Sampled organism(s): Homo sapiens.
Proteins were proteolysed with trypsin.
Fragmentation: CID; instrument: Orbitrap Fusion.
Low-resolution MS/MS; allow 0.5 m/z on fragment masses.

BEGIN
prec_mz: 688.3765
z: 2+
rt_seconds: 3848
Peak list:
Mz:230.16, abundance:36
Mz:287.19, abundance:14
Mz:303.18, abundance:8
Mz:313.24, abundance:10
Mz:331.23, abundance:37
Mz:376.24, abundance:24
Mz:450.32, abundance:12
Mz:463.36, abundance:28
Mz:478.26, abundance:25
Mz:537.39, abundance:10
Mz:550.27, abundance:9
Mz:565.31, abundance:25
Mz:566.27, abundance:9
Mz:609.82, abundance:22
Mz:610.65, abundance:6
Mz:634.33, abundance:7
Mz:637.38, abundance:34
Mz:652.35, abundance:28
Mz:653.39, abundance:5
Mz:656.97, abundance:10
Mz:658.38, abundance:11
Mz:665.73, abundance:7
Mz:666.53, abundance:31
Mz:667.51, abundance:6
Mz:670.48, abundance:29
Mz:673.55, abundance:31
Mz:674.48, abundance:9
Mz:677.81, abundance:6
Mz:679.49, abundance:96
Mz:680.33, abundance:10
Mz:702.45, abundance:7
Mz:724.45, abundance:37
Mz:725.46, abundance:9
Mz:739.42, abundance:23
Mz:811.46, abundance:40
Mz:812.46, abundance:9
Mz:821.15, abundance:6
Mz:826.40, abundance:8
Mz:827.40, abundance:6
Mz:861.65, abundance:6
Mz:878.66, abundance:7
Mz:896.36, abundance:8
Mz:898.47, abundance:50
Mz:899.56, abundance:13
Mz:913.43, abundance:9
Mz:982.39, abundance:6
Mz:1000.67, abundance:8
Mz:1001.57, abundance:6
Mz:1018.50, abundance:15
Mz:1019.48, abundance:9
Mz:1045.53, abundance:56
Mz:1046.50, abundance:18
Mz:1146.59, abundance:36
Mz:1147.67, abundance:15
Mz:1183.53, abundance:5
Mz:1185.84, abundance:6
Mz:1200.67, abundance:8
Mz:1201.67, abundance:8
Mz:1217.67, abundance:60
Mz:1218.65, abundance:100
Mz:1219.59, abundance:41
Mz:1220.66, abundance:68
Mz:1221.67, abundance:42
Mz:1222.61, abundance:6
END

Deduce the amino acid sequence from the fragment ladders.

Precursor m/z 688.3765, charge 2+, neutral mass 1374.738 Da.

Reading from the C-terminal end, the y series starts at water plus a proton (19.018):
y1 376.24: +357.22 = K(+229.16)
y2 463.36: +87.12 = S
y3 550.27: +86.91 = S
y4 637.38: +87.11 = S
y5 724.45: +87.07 = S
y6 811.46: +87.01 = S
y7 898.47: +87.01 = S
y8 1045.53: +147.06 = F
Subtracting the last y ion from MH+: 330.22 = T with the terminal +229.16

b ladder as read from the N-terminus, with a proton (1.007) as the base:
b1 331.23: +330.22 = T with the terminal +229.16
b2 478.26: +147.03 = F
b3 565.31: +87.05 = S
b4 652.35: +87.04 = S
b5 739.42: +87.07 = S
b6 826.40: +86.98 = S
b7 913.43: +87.03 = S
Final b -> MH+ less water: 444.31 = possibly K(+229.16) + S

It matches [TMT6plex]-TFSSSSSSK[TMT6plex], which is 1374.740 Da by calculation.

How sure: 99%
Peaks accounted for: 303.18 a1, 331.23 b1, 376.24 y1, 450.32 a2, 463.36 y2, 478.26 b2, 537.39 a3, 550.27 y3, 565.31 b3, 566.27 b3 M+1, 634.33 b4-H2O, 637.38 y4, 652.35 b4, 653.39 b4 M+1, 679.49 p-H2O++, 724.45 y5, 725.46 y5 M+1, 739.42 b5, 811.46 y6, 812.46 y6 M+1, 826.40 b6, 827.40 b6 M+1, 898.47 y7, 899.56 y7 M+1, 913.43 b7, 982.39 b8-H2O, 1045.53 y8, 1046.50 y8 M+1